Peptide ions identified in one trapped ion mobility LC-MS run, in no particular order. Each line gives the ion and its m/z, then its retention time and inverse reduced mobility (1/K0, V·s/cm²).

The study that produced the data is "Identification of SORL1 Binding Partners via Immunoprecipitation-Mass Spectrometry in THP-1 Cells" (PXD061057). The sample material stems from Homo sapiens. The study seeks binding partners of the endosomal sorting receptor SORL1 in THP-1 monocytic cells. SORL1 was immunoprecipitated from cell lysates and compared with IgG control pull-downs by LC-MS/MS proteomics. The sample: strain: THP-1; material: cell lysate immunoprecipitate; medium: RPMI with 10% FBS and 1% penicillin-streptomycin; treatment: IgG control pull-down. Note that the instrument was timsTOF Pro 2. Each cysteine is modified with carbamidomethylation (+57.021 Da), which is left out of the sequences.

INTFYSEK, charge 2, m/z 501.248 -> 1/K0 0.821, RT 13.2 min
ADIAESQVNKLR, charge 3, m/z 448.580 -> 1/K0 0.796, RT 13.2 min
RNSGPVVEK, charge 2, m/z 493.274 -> 1/K0 0.813, RT 1.0 min
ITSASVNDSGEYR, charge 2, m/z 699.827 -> 1/K0 0.953, RT 10.3 min
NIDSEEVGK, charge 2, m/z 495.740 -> 1/K0 0.807, RT 7.6 min
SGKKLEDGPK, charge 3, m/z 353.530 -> 1/K0 0.696, RT 38.4 min
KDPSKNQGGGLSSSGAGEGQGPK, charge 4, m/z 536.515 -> 1/K0 0.872, RT 6.3 min
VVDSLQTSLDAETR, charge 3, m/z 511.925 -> 1/K0 0.831, RT 18.4 min
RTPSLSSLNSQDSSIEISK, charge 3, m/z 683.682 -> 1/K0 0.850, RT 40.7 min
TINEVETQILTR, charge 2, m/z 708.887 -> 1/K0 0.989, RT 36.6 min
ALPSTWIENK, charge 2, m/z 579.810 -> 1/K0 0.890, RT 36.7 min
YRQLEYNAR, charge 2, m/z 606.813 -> 1/K0 0.901, RT 10.6 min
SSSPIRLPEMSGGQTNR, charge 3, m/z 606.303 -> 1/K0 0.798, RT 42.2 min
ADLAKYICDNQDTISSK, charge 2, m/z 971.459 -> 1/K0 1.126, RT 18.5 min
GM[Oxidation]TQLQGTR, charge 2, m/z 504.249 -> 1/K0 0.810, RT 6.2 min
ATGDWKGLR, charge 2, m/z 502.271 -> 1/K0 0.858, RT 10.7 min
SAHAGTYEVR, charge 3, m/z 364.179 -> 1/K0 0.705, RT 6.4 min
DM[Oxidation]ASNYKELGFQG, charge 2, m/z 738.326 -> 1/K0 0.968, RT 19.6 min
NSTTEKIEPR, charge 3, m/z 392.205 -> 1/K0 0.698, RT 6.6 min
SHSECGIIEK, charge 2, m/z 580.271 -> 1/K0 0.877, RT 7.3 min
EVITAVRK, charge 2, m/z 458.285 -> 1/K0 0.806, RT 7.7 min
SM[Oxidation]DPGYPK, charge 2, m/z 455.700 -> 1/K0 0.787, RT 7.0 min
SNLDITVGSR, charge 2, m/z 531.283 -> 1/K0 0.827, RT 15.9 min
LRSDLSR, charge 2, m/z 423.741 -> 1/K0 0.791, RT 6.0 min
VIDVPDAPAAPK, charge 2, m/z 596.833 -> 1/K0 0.893, RT 30.6 min
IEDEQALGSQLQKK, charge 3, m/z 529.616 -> 1/K0 0.845, RT 13.8 min
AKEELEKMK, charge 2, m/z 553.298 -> 1/K0 0.858, RT 5.9 min
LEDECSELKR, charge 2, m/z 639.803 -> 1/K0 0.914, RT 8.6 min
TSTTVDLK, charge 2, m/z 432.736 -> 1/K0 0.769, RT 21.5 min
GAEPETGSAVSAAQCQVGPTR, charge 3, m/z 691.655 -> 1/K0 0.886, RT 22.3 min
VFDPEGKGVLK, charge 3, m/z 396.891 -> 1/K0 0.736, RT 15.9 min
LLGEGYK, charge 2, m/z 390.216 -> 1/K0 0.724, RT 24.7 min
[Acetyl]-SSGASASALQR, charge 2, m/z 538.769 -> 1/K0 0.892, RT 10.7 min
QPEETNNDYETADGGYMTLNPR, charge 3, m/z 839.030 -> 1/K0 1.070, RT 30.9 min
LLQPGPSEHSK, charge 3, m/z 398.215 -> 1/K0 0.723, RT 7.8 min
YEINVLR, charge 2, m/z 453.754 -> 1/K0 0.809, RT 20.5 min
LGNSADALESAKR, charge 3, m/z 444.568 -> 1/K0 0.767, RT 10.1 min
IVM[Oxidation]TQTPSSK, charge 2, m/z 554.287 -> 1/K0 0.839, RT 6.8 min
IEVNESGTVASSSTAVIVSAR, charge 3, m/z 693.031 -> 1/K0 0.993, RT 33.5 min
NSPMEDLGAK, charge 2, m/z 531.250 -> 1/K0 0.824, RT 14.0 min
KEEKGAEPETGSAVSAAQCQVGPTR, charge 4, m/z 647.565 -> 1/K0 0.944, RT 12.0 min
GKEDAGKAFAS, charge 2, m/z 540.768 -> 1/K0 0.835, RT 6.4 min
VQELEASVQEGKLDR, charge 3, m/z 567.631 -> 1/K0 0.861, RT 15.8 min
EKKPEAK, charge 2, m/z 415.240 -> 1/K0 0.737, RT 37.1 min
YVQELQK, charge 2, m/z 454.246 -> 1/K0 0.787, RT 8.3 min
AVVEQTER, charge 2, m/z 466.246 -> 1/K0 0.793, RT 6.2 min
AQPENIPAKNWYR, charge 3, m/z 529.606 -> 1/K0 0.775, RT 16.4 min
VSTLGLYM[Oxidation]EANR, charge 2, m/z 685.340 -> 1/K0 0.951, RT 19.9 min
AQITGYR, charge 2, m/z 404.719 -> 1/K0 0.747, RT 8.2 min
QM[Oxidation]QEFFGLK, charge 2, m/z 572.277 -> 1/K0 0.897, RT 23.2 min
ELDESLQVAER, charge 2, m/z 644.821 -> 1/K0 0.919, RT 17.4 min
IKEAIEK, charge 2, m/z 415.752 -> 1/K0 0.768, RT 6.4 min
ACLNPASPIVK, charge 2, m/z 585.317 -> 1/K0 0.891, RT 32.7 min
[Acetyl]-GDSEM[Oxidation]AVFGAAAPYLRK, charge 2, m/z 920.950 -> 1/K0 1.150, RT 41.0 min
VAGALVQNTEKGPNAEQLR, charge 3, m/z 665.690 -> 1/K0 0.885, RT 37.1 min
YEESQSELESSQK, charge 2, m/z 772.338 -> 1/K0 1.050, RT 8.7 min
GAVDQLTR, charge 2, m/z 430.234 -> 1/K0 0.772, RT 23.5 min
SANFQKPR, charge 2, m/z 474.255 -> 1/K0 0.827, RT 5.8 min
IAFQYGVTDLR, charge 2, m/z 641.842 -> 1/K0 0.942, RT 42.2 min
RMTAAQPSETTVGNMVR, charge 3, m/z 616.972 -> 1/K0 0.806, RT 37.9 min
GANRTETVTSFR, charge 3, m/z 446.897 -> 1/K0 0.766, RT 36.6 min
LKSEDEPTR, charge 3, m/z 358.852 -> 1/K0 0.737, RT 5.3 min
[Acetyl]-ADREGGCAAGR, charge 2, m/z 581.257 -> 1/K0 0.877, RT 5.9 min
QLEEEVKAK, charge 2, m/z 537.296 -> 1/K0 0.870, RT 7.1 min
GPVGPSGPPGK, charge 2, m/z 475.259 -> 1/K0 0.796, RT 8.4 min